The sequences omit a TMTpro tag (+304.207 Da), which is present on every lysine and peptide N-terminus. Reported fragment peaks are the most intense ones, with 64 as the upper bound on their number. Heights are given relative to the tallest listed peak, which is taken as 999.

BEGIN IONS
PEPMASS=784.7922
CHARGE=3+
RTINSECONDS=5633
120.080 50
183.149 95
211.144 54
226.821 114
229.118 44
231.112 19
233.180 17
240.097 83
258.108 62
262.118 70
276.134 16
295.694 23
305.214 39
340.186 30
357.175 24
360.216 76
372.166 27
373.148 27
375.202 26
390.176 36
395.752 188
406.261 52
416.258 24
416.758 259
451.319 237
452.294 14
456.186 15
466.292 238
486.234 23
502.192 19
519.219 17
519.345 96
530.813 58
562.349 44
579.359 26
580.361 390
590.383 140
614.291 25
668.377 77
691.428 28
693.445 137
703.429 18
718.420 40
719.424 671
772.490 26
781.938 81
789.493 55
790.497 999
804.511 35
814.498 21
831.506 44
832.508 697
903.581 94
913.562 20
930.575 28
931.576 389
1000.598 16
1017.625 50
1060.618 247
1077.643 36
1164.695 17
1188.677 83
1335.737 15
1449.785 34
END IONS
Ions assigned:
| m/z | ion |
|---|---|
| 120.08 | imm F |
| 183.15 | internal-LP-CO |
| 211.14 | internal-LP |
| 229.12 | internal-VE |
| 240.10 | internal-EQ-H2O |
| 258.11 | internal-EQ |
| 262.12 | internal-FN |
| 276.13 | internal-QF |
| 305.21 | whole tag |
| 340.19 | internal-PIE |
| 357.18 | internal-VEQ |
| 375.20 | internal-FNL |
| 390.18 | internal-QFN |
| 395.75 | y4++ |
| 406.26 | b1 |
| 451.32 | y1 |
| 452.29 | y5++ |
| 519.22 | internal-EQFN |
| 519.35 | b2 |
| 562.35 | y2-H2O |
| 580.36 | y2 |
| 590.38 | b3 |
| 691.43 | a4 |
| 693.45 | y3 |
| 719.42 | b4 |
| 772.49 | y4-H2O |
| 790.50 | y4 |
| 804.51 | a5 |
| 814.50 | b5-H2O |
| 832.51 | b5 |
| 903.58 | y5 |
| 913.56 | b6-H2O |
| 931.58 | b6 |
| 1000.60 | y6-NH3 |
| 1017.63 | y6 |
| 1060.62 | b7 |
| 1164.70 | y7 |
| 1188.68 | b8 |
| 1335.74 | b9 |
| 1449.79 | b10 |
Plausible peptides:
* TIAELVEQFNLPIEK: 0.99
Monoisotopic mass: 2351.3597 Da | Error: -2.1 ppm | Backbone bonds with an ion: 14 of 14 | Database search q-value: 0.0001 | Precursor neutral mass: 2351.355 Da | Stretches of unproven order: none

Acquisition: Digestion of the proteins employed trypsin. Recorded on Orbitrap Fusion Lumos.